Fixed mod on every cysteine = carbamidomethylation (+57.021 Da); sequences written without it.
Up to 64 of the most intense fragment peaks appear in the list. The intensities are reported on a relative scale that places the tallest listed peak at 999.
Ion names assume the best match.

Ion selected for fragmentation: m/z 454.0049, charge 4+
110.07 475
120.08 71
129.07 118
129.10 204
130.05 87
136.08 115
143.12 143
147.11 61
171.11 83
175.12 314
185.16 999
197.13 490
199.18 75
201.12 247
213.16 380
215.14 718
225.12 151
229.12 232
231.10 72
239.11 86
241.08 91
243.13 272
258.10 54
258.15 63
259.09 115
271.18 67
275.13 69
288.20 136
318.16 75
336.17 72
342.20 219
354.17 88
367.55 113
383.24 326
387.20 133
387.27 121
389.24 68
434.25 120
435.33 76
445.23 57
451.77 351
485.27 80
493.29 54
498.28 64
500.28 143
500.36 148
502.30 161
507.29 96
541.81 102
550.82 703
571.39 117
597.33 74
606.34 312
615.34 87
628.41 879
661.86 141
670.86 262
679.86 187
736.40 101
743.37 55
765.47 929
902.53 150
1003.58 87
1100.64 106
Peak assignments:
175.12: y1
288.20: y2
387.27: y3
500.36: y4
571.39: y5
628.41: y6
765.47: y7
383.24: y7++
902.53: y8
451.77: y8++
1003.58: y9
502.30: y9++
1100.64: y10
550.82: y10++
367.55: y10+++
615.34: y11++
679.86: y12++
736.40: y13++
213.16: b2
342.20: b3
271.18: y2-NH3
493.29: y9-H2O++
541.81: y10-H2O++
606.34: y11-H2O++
670.86: y12-H2O++
185.16: a2
129.07: internal-GA
201.12: internal-VE-CO
215.14: internal-EI-CO
225.12: internal-EI-H2O
229.12: internal-VE
231.10: internal-EE-CO
239.11: internal-TH
241.08: internal-EE-H2O
243.13: internal-EI
259.09: internal-EE
275.13: internal-HH
318.16: internal-PTH-H2O
336.17: internal-PTH
110.07: H immonium
Interpretation: LVEIEEPTHHGALVLR
Reliability: very high
Modified residues: none
Chemical formula: C81H133N23O24
Calculated monoisotopic mass: 1811.9894 Da
Precursor mass error: +0.6 ppm
Intensity explained: 79%
Bond coverage: 14 of 15
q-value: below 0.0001
From protein: BAG domain-containing protein (A0A3Q7FL82)
Precursor neutral mass: 1811.990 Da
Residues whose order the peaks leave open: L1-V2
Probable second peptide in the scan: RTELADGIILEK (3+, m/z 453.26): y1 147.11, b3 387.20, y3 389.24, b4 500.28, b7 743.37

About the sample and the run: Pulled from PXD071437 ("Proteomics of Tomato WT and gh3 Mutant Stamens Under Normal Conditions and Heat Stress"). Sample organism: Solanum lycopersicum. Sample conditions: strain: Micro-Tom; material: stamens from 10 mm floral buds. Proteins were proteolysed with trypsin. The mass spectrometer was Q Exactive.